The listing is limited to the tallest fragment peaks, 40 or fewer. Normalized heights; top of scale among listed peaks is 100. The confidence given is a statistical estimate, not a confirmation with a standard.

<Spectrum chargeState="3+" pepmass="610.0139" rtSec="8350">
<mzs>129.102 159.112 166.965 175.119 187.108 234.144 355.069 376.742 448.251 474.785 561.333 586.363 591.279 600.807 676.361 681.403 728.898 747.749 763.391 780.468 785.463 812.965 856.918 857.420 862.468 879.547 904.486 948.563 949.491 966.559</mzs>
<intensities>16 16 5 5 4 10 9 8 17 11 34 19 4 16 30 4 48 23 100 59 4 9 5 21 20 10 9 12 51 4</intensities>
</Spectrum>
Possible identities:
#1 IAGRVPSVVSVSDLTTAR (near certain, 99%)
Modifications: none; Molecular formula: C78H138N24O26; Precursor mass error: -0.8 ppm; Intensity explained: 65%; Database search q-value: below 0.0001; Source protein: 4-hydroxy-tetrahydrodipicolinate synthase (PP_2036, Q88L99); Taxon: Pseudomonas putida; Observed mass: 1827.020 Da
Identified fragments: 159.112 -> int(SV-CO), 175.119 -> y1, 187.108 -> int(SV), 448.251 -> y4, 474.785 -> b10-H2O^2+, 561.333 -> y5, 676.361 -> y6, 681.403 -> b7, 763.391 -> y7, 780.468 -> b8, 862.468 -> y8, 879.547 -> b9, 948.563 -> b10-H2O, 949.491 -> y9, 966.559 -> b10

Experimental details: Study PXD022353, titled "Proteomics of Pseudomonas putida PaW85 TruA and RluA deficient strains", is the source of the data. The origin of the sample is Pseudomonas putida KT2440. Conditions of this sample: strain: PaW85 (KT2440 isogenic); material: whole cells; genotype: truA deletion; medium: M9 glucose + casamino acids; time: mid-log phase. Proteolytic enzyme: trypsin. Instrument of acquisition: LTQ Orbitrap XL.